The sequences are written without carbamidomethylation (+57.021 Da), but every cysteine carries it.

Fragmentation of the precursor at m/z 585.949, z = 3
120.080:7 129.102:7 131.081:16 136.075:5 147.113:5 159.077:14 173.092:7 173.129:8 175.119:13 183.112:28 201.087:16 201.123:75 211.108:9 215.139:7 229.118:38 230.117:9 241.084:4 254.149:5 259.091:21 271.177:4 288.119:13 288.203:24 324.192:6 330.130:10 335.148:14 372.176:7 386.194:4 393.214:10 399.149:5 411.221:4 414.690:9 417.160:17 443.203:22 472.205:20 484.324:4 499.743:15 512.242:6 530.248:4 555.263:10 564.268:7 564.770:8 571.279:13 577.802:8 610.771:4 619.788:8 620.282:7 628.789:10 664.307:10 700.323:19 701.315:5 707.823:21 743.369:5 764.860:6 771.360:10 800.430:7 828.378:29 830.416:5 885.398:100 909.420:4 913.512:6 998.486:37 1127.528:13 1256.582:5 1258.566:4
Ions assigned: 175.12 -> y1 +R; 335.15 -> y2 +C; 472.21 -> y3 +H; 571.28 -> y4 +V; 700.32 -> y5 +E; 771.36 -> y6 +A; 828.38 -> y7 +G; 414.69 -> y7²⁺; 885.40 -> y8 +G; 443.20 -> y8²⁺; 998.49 -> y9 +L; 499.74 -> y9²⁺; 1127.53 -> y10 +E; 564.27 -> y10²⁺; 1256.58 -> y11 +E; 628.79 -> y11²⁺; 664.31 -> y12²⁺ +A; 707.82 -> y13²⁺ +S; 229.12 -> b2 +EV; 555.26 -> y10-H2O²⁺; 619.79 -> y11-H2O²⁺; 620.28 -> y11-NH3²⁺; 211.11 -> b2-H2O; 324.19 -> b3-H2O; 411.22 -> b4-H2O; 201.12 -> a2; 131.08 -> internal SA-CO; 159.08 -> internal SA; 173.09 -> internal AE-CO; 201.09 -> internal AE; 241.08 -> internal EE-H2O; 259.09 -> internal EE; 288.12 -> internal SAE; 330.13 -> internal AEE; 372.18 -> internal EEL; 417.16 -> internal SAEE; 564.77 -> y10²⁺+i
Assignment: EVISAEELGGAEVHCR (firm)
Mods: only the fixed ones; Molecular formula: C72H118N22O27S; Theoretical neutral mass: 1754.8257 Da; Bond coverage: 14 of 15; Termini: one end was not made by the enzyme; Residues the ladder does not order: E1-V2

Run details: Species listed for the study: Legionella pneumophila subsp. pneumophila and Legionella pneumophila subsp. pneumophila str. Philadelphia 1. Sample details: strain: Philadelphia 1 (ATCC 33152); extract: StrepXT affinity purification, SDS-PAGE gel band. The protease here was trypsin. Instrument | Orbitrap Exploris 240.